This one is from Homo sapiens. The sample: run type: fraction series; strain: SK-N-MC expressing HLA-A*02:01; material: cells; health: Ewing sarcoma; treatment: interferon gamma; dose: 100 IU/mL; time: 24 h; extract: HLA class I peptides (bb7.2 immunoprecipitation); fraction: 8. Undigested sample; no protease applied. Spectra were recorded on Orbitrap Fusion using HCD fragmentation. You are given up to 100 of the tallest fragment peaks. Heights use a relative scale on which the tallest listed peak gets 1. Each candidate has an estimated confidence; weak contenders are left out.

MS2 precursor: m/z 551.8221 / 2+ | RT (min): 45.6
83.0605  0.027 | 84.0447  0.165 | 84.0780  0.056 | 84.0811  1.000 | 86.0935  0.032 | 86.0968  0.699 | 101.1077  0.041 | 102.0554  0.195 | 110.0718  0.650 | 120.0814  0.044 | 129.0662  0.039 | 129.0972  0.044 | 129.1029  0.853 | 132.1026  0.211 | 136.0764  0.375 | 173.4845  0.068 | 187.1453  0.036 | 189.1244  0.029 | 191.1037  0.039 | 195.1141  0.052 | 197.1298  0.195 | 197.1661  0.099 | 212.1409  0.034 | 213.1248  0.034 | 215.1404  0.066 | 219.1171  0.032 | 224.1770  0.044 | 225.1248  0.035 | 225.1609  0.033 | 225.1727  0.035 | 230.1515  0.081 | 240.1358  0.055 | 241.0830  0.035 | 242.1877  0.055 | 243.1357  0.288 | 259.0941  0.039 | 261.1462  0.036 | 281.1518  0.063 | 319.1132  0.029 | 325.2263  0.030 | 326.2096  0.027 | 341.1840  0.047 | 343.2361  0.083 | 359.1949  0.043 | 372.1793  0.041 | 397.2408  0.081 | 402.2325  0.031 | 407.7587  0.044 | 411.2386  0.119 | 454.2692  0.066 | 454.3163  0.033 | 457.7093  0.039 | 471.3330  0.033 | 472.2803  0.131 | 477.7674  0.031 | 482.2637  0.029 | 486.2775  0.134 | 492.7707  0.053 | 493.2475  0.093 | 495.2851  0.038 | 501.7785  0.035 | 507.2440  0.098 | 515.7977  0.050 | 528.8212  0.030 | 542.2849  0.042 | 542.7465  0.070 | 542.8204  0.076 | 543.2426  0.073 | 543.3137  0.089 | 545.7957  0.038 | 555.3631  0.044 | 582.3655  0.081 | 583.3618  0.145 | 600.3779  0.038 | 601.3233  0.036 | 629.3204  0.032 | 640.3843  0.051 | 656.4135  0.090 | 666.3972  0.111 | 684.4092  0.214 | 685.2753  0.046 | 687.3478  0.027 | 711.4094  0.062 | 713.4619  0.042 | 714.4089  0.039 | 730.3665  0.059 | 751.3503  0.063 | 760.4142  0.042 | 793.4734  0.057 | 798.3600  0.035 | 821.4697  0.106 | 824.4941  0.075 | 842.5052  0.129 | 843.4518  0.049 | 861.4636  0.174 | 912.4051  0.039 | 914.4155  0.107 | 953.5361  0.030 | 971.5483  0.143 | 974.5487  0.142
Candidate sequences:
1. KLTKELEEI	0.99
Molecular formula: C49H87N11O17
Monoisotopic mass: 1101.6281 Da
Precursor error: +1.4 ppm
Matched intensity: 44%
Backbone bonds with an ion: 8 of 8
Source protein: Cytospin-A (SPECC1L, Q69YQ0)
Location: 787-795
Organism: Homo sapiens
Precursor neutral mass: 1101.630 Da
Assigned peaks: 84.0447 (E-H2O immonium) | 84.0811 (K-NH3 immonium) | 86.0968 (L/I immonium) | 101.1077 (a1) | 102.0554 (E immonium) | 132.1026 (y1) | 224.1770 (b2-H2O) | 225.1609 (b2-NH3) | 242.1877 (b2) | 243.1357 (y2-H2O) | 261.1462 (y2) | 325.2263 (b3-H2O) | 326.2096 (b3-NH3) | 341.1840 (int(TKE-H2O)) | 343.2361 (b3) | 359.1949 (int(TKE)) | 372.1793 (y3-H2O) | 471.3330 (b4) | 472.2803 (int(LTKE)) | 477.7674 (b8-NH3++) | 486.2775 (b8++) | 542.8204 (p-H2O++) | 543.3137 (p-NH3++) | 582.3655 (b5-H2O) | 600.3779 (b5) | 713.4619 (b6) | 760.4142 (y6) | 824.4941 (b7-H2O) | 842.5052 (b7) | 843.4518 (y7-H2O) | 861.4636 (y7) | 953.5361 (b8-H2O) | 971.5483 (b8) | 974.5487 (y8)